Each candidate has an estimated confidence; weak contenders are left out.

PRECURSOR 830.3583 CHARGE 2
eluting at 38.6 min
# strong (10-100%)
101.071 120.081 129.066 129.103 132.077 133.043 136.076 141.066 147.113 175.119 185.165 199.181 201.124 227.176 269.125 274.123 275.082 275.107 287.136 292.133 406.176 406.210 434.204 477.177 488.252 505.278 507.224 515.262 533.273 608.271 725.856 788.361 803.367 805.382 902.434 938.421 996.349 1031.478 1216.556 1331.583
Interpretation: GTQFVSNASC(+57.02)TTNC(+57.02)L (confidence 0.99)
PTMs: carbamidomethylation on C10 and carbamidomethylation on C14
Molecular formula: C66H106N20O26S2
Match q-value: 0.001
Precursor neutral mass: 1658.702 Da
Specificity: one end was not made by the enzyme
Order not fixed by the main ion series: G1-Q3, S6-A8, S9-C10, C14-L15
Peak labels: 101.071 is Imm-Q; 120.081 is Imm-F; 133.043 is Imm-C(cam); 141.066 is b2-18; 269.125 is b3-18; 274.123 is y2-18; 275.082 is internal-NC(+57.02); 287.136 is b3; 292.133 is y2; 406.176 is y3; 406.210 is a4; 434.204 is b4; 477.177 is internal-C(+57.02)TTN; 505.278 is a5; 507.224 is y4; 515.262 is b5-18; 533.273 is b5; 608.271 is y5; 788.361 is b8-17; 805.382 is b8

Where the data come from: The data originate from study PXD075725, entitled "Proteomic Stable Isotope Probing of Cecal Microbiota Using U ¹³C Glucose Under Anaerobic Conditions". Experimental condition: organism: mouse cecal microbiota; treatment: 100% U-13C glucose labelling; medium: deoxygenated M9 medium with 0.3 g/L sodium thioglycolate; setting: anaerobic incubation. Proteolysis was carried out with trypsin. Instrument = Orbitrap Fusion Lumos; fragmentation = HCD.